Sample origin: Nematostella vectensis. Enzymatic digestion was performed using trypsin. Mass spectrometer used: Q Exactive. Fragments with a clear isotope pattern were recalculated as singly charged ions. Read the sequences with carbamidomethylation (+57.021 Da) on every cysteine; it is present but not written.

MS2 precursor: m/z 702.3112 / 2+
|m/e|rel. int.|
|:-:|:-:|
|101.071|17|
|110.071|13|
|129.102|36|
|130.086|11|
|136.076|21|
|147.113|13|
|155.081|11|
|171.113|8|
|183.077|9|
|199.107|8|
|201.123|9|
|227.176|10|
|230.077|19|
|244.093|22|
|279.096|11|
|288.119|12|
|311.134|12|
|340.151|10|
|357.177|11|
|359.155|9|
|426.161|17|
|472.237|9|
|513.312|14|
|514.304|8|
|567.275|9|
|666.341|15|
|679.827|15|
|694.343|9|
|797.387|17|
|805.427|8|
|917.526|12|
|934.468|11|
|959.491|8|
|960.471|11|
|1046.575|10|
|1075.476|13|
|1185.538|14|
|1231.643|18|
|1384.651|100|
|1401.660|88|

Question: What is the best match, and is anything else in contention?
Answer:
#1 EAQDYMVEQYK | near certain

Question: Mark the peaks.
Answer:
- y(1)-18, 129.102
- Imm-Y, 136.076
- Imm-Q, 101.071
- b(4)-18, 426.161
- y(6), 797.387
- y(5), 666.341
- y(1), 147.113
- y(8), 1075.476
- b(3)-18, 311.134
- y(1)-17, 130.086
- int. VEQ, 357.177
- b(2)-18, 183.077
- y(4), 567.275

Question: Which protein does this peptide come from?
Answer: DNA replication licensing factor MCM6 (NEMVEDRAFT_v1g192492, A7SQR1), residues 583 to 593.

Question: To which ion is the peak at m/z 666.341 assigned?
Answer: The annotation at m/z 666.341 is y(5), which stands for the last 5 residues (VEQYK), charge 1+.